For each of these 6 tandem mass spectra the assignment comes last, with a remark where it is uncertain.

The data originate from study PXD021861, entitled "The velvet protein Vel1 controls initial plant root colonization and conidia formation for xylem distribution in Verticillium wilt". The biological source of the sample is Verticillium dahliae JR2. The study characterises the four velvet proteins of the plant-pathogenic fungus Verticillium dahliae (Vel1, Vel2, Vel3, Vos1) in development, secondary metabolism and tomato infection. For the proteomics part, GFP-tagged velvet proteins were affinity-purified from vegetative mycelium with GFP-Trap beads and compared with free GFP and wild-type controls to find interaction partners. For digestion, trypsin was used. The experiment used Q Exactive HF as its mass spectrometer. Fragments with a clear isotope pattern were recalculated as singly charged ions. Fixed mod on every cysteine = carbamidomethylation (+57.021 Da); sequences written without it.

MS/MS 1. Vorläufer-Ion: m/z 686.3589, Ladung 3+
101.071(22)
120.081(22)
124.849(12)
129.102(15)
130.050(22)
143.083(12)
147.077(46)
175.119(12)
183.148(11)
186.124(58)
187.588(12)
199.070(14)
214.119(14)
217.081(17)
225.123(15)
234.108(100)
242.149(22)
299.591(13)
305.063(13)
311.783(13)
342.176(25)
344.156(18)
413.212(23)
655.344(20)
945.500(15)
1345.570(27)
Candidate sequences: unknown

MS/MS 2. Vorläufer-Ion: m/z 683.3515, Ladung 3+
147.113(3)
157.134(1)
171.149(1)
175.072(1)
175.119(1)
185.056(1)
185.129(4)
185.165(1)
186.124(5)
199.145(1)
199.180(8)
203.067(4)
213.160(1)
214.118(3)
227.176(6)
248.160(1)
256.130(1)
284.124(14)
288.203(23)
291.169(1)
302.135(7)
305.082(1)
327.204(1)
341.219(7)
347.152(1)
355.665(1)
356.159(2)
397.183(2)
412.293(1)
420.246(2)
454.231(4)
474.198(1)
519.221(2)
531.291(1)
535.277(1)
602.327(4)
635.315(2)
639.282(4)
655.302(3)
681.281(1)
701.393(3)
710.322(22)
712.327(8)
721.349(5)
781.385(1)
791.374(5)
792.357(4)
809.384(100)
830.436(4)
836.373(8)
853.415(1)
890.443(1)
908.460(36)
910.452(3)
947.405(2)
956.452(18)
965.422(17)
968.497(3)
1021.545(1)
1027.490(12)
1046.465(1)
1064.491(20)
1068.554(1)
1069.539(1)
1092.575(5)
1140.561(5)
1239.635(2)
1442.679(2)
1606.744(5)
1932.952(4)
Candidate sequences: not identified

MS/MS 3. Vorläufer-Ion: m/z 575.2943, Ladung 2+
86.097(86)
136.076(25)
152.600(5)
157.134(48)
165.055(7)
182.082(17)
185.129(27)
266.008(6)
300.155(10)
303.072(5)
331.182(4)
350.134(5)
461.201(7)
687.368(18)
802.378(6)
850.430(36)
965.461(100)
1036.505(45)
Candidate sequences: no reliable match

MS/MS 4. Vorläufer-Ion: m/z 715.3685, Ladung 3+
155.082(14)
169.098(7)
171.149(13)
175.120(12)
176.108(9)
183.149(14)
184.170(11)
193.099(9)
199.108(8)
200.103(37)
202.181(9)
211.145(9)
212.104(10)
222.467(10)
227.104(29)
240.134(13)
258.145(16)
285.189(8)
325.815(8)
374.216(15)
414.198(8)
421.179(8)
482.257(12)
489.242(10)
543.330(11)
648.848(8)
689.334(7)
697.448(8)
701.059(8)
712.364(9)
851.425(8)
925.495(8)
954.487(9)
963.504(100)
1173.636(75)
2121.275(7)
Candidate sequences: unassigned

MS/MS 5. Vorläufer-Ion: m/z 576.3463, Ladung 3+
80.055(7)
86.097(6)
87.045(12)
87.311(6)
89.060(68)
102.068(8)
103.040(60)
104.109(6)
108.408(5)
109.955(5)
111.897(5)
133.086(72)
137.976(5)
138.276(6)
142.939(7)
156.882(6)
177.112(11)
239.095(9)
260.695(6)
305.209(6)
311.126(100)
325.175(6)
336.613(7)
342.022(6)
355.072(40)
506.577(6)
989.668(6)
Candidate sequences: no confident match

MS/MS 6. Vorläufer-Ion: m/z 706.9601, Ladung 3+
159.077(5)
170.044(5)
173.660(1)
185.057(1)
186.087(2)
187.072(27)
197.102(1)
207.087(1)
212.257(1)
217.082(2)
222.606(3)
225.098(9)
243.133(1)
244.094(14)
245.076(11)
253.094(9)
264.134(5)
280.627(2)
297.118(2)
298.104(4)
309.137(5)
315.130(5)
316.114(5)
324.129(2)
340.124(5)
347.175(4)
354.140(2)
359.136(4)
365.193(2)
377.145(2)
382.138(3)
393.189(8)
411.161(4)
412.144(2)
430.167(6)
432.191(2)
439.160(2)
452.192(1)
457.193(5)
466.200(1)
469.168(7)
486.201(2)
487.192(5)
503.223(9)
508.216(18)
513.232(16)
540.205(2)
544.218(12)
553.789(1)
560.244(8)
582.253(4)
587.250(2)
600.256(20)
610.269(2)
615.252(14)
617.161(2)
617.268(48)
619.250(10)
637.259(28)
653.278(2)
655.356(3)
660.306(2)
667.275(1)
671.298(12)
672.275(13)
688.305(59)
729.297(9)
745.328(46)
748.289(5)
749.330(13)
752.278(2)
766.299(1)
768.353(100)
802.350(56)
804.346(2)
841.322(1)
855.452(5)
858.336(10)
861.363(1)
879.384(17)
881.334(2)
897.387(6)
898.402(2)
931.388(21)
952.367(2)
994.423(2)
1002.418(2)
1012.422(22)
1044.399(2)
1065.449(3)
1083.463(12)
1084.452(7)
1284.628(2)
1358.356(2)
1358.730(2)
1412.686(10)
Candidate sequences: no reliable match